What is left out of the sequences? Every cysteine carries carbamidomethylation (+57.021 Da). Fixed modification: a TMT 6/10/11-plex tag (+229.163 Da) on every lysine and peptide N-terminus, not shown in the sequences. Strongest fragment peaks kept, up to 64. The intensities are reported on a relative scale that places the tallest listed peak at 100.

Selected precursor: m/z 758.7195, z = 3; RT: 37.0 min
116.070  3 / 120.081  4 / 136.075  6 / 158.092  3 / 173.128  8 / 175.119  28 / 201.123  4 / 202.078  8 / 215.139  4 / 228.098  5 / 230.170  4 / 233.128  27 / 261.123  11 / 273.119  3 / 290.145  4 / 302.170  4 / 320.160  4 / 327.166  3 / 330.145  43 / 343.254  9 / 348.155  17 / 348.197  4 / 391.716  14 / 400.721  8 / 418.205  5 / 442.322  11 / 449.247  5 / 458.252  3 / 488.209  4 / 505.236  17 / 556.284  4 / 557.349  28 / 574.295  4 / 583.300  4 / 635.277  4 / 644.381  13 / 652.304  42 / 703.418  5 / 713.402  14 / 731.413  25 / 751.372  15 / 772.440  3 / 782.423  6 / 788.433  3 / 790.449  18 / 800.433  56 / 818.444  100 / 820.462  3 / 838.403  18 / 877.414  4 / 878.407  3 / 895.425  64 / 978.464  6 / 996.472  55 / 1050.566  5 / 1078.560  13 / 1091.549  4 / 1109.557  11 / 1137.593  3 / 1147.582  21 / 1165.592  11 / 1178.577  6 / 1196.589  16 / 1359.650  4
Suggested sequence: LVDSSSPYSLTGSVFSQDR
Confidence in the match: 0.99
Precursor error: -0.5 ppm
Matched intensity: 90%
Precursor neutral mass: 2273.137 Da
Ions assigned: [(818.444, "b_6"), (895.425, "y_8"), (800.433, "b_6-H2O"), (996.472, "y_9"), (330.145, "internal SPY-H2O"), (652.304, "y_5"), (175.119, "y_1"), (557.349, "b_3"), (233.128, "internal PY-CO"), (731.413, "b_5"), (1147.582, "b_9-H2O"), (790.449, "a_6"), (838.403, "y_7"), (348.155, "internal SPY"), (505.236, "y_4"), (1196.589, "y_11"), (751.372, "y_6"), (713.402, "b_5-H2O"), (644.381, "b_4"), (1078.560, "b_8"), (1109.557, "y_10"), (1165.592, "b_9"), (261.123, "internal PY"), (442.322, "b_2"), (343.254, "b_1"), (173.128, "internal SL-CO"), (1178.577, "y_11-H2O"), (978.464, "y_9-H2O"), (136.075, "imm Y"), (703.418, "a_5"), (418.205, "y_3"), (1050.566, "a_8"), (290.145, "y_2"), (877.414, "y_8-H2O"), (1359.650, "y_12"), (230.170, "cleaved tag"), (635.277, "y_5-NH3"), (201.123, "internal SL"), (302.170, "internal SLT"), (488.209, "y_4-NH3"), (1091.549, "y_10-H2O"), (120.081, "imm F"), (215.139, "internal LT"), (878.407, "y_8-NH3"), (158.092, "y_1-NH3"), (273.119, "y_2-NH3"), (1137.593, "a_9")]

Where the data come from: Organism of origin: Chryseobacterium sp. P567. Experimental condition: strain: WX1; material: cells; time: 24 h; medium: doxycycline degradation medium. The digestion used trypsin. The instrument in this experiment was Orbitrap Exploris 480; ions were fragmented by HCD.